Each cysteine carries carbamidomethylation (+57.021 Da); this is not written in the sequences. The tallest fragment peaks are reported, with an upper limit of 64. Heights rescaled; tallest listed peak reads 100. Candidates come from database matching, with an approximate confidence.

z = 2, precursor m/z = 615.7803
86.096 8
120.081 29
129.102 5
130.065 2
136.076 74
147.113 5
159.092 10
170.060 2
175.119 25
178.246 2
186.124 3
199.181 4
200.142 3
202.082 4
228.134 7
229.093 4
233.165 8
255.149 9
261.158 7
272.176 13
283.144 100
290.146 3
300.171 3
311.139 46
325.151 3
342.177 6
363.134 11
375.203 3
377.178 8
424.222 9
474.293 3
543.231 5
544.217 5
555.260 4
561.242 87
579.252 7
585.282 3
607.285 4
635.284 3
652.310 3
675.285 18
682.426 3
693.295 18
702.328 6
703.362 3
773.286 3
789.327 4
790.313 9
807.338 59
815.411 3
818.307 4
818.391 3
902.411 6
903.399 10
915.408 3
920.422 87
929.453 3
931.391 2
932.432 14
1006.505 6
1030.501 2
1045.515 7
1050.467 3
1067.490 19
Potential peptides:
- YFLNNW(ox)SDR	90%
Calculated mass: 1229.5465 Da
Mass error: -0.4 ppm
Intensity explained: 82%
Residues the ladder does not order: none
Explained peaks:
175.119  y1
290.146  y2
377.178  y3
579.252  y4
693.295  y5
807.338  y6
920.422  y7
1067.490  y8
311.139  b2
424.222  b3
652.310  b5
561.242  y4-18
675.285  y5-18
789.327  y6-18
790.313  y6-17
902.411  y7-18
903.399  y7-17
1050.467  y8-17
635.284  b5-17
283.144  a2
228.134  LN internal
229.093  NN internal
233.165  FL-28 internal
261.158  FL internal
342.177  LNN internal
375.203  FLN internal
86.096  immonium L/I
120.081  immonium F
136.076  immonium Y
159.092  immonium W

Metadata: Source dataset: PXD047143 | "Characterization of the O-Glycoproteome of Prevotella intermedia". The biological material was derived from Prevotella intermedia ATCC 25611 = DSM 20706. Recorded for this sample: strain: ATCC 25611. Digestion: trypsin. MS instrument: Orbitrap Fusion Lumos.